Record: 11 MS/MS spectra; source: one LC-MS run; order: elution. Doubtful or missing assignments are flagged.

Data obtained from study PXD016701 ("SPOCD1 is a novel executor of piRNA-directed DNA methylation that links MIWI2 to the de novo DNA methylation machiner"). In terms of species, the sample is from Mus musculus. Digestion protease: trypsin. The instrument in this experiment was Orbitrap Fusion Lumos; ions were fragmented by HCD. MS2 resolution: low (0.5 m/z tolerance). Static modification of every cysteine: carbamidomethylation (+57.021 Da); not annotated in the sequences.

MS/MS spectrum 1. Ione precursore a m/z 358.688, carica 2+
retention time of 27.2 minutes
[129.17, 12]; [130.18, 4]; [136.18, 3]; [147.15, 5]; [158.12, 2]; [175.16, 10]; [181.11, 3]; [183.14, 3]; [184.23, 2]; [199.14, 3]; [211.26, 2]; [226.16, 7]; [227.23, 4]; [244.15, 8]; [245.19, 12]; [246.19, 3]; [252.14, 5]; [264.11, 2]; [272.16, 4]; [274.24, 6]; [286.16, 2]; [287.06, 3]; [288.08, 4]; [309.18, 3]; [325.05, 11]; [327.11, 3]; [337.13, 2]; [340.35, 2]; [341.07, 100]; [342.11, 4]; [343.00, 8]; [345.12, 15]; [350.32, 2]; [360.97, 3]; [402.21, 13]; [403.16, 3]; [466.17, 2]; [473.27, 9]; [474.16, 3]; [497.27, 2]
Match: ENAGAVR
Match probability: 0.98
Could also be: none found
Modifications: none; Observed mass: 715.361 Da
What each peak is: y(3) at 345.12, y(4) at 402.21, y(1) at 175.16, y(5) at 473.27, b(2) at 244.15, b(2)-18 at 226.16, y(2) at 274.24, y(4) isotope at 403.16, y(5) isotope at 474.16, a(3) at 287.06, y(1)-17 at 158.12

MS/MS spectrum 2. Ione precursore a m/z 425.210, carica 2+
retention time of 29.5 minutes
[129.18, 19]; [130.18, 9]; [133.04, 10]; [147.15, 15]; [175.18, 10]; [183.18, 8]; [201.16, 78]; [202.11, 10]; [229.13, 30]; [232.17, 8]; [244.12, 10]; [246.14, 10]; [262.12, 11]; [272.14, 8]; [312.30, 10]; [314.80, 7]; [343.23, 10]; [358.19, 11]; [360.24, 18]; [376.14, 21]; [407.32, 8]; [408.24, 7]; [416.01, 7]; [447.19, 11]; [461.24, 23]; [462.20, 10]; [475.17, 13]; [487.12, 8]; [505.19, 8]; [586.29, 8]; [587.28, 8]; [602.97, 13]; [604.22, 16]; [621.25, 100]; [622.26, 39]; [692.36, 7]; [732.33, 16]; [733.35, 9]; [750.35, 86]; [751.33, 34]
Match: VECTNVK
Match probability: 0.99
Could also be: none found
Modifications: only the fixed ones; Observed mass: 848.405 Da
What each peak is: y(5) at 621.25, y(6) at 750.35, a(2) at 201.16, y(5) isotope at 622.26, y(6) isotope at 751.33, b(2) at 229.13, y(4) at 461.24, y(1)-18 at 129.18, y(3) at 360.24, y(6)-18 at 732.33, b(5) at 604.22, y(1) at 147.15, y(2) at 246.14, y(3)-17 at 343.23, b(5)-18 at 586.29

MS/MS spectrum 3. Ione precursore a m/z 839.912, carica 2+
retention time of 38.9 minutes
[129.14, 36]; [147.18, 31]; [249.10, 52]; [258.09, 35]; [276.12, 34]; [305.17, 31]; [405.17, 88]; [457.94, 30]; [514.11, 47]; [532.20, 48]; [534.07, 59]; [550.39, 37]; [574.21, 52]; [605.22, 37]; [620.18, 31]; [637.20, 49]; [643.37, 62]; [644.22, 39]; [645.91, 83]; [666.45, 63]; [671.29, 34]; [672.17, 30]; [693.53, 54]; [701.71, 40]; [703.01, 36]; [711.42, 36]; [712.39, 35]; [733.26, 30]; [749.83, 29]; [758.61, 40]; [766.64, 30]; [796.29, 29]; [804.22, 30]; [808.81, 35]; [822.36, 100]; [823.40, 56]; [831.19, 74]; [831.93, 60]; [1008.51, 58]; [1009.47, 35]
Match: YLQEHPEAHGQIEK
Match probability: 0.99
Could also be: none found
Modifications: none; Observed mass: 1677.809 Da
What each peak is: b(3) at 405.17, prec-18^2 at 831.19, b(4) at 534.07, y(9) at 1008.51, a(2) at 249.10, y(5) at 574.21, y(13)^2 at 758.61, y(12)^2 at 701.71, y(6) at 711.42, y(1)-18 at 129.14, y(9) isotope at 1009.47, b(5) at 671.29, y(2) at 276.12, y(1) at 147.18, y(13)-18^2 or y(13)-17^2 at 749.83

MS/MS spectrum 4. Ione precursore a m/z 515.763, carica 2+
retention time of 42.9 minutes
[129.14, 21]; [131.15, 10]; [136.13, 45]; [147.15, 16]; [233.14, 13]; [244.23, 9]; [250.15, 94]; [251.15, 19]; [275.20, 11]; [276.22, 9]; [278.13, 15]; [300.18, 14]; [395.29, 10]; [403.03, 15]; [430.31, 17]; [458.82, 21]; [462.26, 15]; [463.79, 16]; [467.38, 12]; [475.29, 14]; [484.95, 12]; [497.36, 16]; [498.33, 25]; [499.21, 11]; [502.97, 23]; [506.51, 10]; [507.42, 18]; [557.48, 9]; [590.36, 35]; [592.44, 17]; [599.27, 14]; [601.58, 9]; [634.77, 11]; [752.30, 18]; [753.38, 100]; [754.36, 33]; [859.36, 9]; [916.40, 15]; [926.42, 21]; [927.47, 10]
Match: NYYDSIKK
Match probability: 0.99
Could also be: none found
Modifications: none; Observed mass: 1029.511 Da
What each peak is: y(6) at 753.38, a(2) at 250.15, Imm-Y at 136.13, y(5) at 590.36, y(6) isotope at 754.36, y(7)^2 at 458.82, y(1) at 147.15, b(2) at 278.13, y(7) at 916.40, y(4) at 475.29, y(2) at 275.20

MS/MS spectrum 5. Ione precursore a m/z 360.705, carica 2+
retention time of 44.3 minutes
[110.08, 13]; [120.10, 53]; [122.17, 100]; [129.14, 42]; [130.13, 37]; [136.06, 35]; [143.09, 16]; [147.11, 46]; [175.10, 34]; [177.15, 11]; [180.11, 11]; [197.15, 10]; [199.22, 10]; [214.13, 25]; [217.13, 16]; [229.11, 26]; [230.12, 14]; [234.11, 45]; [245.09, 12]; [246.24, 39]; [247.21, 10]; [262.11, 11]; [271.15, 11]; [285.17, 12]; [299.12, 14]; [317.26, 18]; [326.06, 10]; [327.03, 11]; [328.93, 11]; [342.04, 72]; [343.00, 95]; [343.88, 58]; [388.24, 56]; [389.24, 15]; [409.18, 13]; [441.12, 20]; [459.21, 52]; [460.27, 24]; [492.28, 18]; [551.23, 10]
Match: NFAAAVK
Match probability: 0.99
Could also be: none found
Modifications: none; Observed mass: 719.395 Da
What each peak is: y(4) at 388.24, Imm-F at 120.10, y(5) at 459.21, y(1) at 147.11, a(2) at 234.11, y(1)-18 at 129.14, y(2) at 246.24, y(2)-17 at 229.11, y(3) at 317.26, y(4) isotope at 389.24, b(2)-17 at 245.09, b(2) at 262.11

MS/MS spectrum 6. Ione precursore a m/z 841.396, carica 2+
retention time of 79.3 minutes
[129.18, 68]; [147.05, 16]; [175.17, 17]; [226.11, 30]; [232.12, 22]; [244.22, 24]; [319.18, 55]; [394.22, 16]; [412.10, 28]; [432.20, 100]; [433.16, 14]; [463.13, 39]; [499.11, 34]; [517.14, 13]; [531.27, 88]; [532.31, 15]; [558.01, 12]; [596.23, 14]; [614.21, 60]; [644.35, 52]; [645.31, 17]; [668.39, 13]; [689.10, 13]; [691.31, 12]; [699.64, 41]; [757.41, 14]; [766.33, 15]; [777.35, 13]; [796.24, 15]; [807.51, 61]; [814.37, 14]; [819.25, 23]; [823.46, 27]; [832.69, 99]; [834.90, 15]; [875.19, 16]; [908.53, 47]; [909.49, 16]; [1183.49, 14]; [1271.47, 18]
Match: [Gln->pyro-Glu]-QGDKSDCTYIVLSGR
Match probability: 0.99
Could also be: none found
Modifications: cyclisation to pyroglutamate on the N-terminus; Observed mass: 1680.777 Da
What each peak is: y(4) at 432.20, prec-18^2 at 832.69, y(5) at 531.27, y(7) at 807.51, b(6) at 614.21, y(3) at 319.18, y(6) at 644.35, y(8) at 908.53, y(12)^2 at 699.64, b(5) at 499.11, b(4) at 412.10, y(2) at 232.12, y(1) at 175.17, y(6) isotope at 645.31, b(4)-18 at 394.22, y(8) isotope at 909.49, b(8) at 875.19, y(5) isotope at 532.31, b(6)-18 at 596.23, y(10) at 1183.49, y(4) isotope at 433.16, y(13)^2 at 757.41

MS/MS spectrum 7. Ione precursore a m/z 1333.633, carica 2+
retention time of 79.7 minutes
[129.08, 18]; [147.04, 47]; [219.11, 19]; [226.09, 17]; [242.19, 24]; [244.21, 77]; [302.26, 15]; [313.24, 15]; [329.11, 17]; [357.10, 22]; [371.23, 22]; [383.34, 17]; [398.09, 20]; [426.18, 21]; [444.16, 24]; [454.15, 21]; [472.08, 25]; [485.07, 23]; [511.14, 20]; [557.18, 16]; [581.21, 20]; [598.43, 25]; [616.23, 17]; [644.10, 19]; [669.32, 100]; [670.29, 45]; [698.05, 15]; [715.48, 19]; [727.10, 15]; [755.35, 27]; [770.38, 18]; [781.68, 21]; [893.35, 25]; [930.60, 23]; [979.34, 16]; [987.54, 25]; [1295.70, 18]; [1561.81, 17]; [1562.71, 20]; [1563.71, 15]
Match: TASISSSPSEGTPAVGSYGCTPQSLPK
Match probability: 0.90
Could also be: none found
Modifications: only the fixed ones; Observed mass: 2665.251 Da
What each peak is: y(6) at 669.32, y(2) at 244.21, y(1) at 147.04, y(6) isotope at 670.29, y(9) at 987.54, b(3)-18 at 242.19, y(4) at 444.16, y(8) at 930.60, y(3) at 357.10, y(4)-18 at 426.18, y(15)^2 at 781.68, y(15) isotope at 1562.71, y(7) at 770.38, y(1)-18 at 129.08, y(2)-18 at 226.09, b(7)-18 at 616.23, y(15) at 1561.81

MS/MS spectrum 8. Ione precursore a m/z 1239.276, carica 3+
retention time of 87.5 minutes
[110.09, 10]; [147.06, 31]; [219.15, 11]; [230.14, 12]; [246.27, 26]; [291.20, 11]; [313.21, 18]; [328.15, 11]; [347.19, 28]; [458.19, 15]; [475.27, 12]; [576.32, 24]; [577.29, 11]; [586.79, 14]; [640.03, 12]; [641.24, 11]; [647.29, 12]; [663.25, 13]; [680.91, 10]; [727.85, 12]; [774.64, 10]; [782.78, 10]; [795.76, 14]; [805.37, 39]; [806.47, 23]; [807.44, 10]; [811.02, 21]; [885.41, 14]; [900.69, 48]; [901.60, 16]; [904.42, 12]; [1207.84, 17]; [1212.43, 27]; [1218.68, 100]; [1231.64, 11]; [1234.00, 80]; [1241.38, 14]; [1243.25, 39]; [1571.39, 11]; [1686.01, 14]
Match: MLM[Oxidation]DRPTQSNIGIQTVDHSLCAPETVSAATQTVK
Match probability: 0.60
Could also be: M[Oxidation]LMDRPTQSNIGIQTVDHSLCAPETVSAATQTVK (prob. 0.30)
The doubt is over which residue is modified.
Observed mass: 3714.806 Da
What each peak is (top candidate): y(17)^2 at 900.69, b(22)^2 at 1243.25, y(8) at 805.37, y(1) at 147.06, y(3) at 347.19, y(2) at 246.27, y(5) at 576.32, y(8) isotope at 806.47, b(21)^2 at 1207.84, y(4)-17 at 458.19, b(5) at 663.25, y(6) at 647.29, y(4) at 475.27, y(9) at 904.42, y(12) at 1231.64, y(5) isotope at 577.29, b(12)^2 at 680.91, Imm-H at 110.09

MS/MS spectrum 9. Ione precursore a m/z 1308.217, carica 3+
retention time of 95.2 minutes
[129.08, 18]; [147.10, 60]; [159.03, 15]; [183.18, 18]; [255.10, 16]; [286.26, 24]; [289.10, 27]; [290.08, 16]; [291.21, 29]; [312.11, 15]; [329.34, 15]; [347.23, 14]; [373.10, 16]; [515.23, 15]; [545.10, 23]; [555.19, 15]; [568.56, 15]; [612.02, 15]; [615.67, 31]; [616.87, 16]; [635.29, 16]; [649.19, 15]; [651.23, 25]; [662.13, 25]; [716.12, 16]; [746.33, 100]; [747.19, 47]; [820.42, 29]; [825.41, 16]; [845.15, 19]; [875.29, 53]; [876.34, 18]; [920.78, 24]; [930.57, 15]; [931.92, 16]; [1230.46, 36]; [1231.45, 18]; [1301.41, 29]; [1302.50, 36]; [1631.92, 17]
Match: ADVSCEPLEEVEKCSDSQSWEGVAPEEEPCAENR
Match probability: 0.90
Could also be: none found
Modifications: only the fixed ones; Observed mass: 3921.629 Da
What each peak is: y(6) at 746.33, y(7) at 875.29, y(6) isotope at 747.19, y(10) at 1230.46, y(10)^2 at 615.67, y(11) at 1301.41, y(2) at 289.10, b(6) at 662.13, y(11)^2 at 651.23, y(10) isotope at 1231.45, y(7) isotope at 876.34, y(24)^3 at 931.92, b(4) at 373.10, b(5)-18 at 515.23, y(5) at 649.19, y(16)^2 at 930.57, Imm-W at 159.03

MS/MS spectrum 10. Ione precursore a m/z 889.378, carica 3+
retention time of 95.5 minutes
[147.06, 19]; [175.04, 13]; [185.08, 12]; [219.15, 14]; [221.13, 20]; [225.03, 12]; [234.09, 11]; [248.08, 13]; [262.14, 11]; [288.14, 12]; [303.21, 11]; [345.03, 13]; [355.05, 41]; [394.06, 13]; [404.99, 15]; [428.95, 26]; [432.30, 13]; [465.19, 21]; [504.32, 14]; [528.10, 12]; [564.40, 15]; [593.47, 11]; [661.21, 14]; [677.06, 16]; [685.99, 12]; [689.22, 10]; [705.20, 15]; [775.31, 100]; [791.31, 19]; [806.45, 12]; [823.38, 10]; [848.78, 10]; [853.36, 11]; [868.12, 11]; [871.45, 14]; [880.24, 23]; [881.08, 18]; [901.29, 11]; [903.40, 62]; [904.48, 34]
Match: SCTTESCNFVLAMM[Oxidation]DPTTTAEQR
Match probability: 0.55
Could also be: SCTTESCNFVLAM[Oxidation]MDPTTTAEQR (prob. 0.35)
The doubt is over which residue is modified.
Observed mass: 2665.112 Da
What each peak is (top candidate): y(8) at 903.40, y(8) isotope at 904.48, y(6) at 705.20, y(1) at 175.04, b(2) at 248.08, y(3) at 432.30, b(12)^2 at 685.99, y(7) at 806.45, y(2) at 303.21

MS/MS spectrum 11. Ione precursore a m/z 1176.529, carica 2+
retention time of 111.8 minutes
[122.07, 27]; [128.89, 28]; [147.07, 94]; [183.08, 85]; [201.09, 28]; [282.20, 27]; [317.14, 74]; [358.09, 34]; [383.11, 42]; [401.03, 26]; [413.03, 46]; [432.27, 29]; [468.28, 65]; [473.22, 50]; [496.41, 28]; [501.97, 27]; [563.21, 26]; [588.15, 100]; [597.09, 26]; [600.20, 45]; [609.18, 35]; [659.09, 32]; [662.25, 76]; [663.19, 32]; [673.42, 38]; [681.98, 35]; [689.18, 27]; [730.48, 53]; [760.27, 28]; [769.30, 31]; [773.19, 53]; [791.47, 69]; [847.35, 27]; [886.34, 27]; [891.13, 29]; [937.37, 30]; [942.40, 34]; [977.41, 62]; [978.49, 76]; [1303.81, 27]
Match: ESSPLFDDGQLWGEETEDGIK
Match probability: 0.90
Could also be: none found
Modifications: none; Observed mass: 2351.043 Da
What each peak is: y(1) at 147.07, y(6) at 662.25, y(3) at 317.14, y(7) at 791.47, y(9) at 977.41, b(4)-18 at 383.11, y(6) isotope at 663.19, y(4) at 432.27, b(4) at 401.03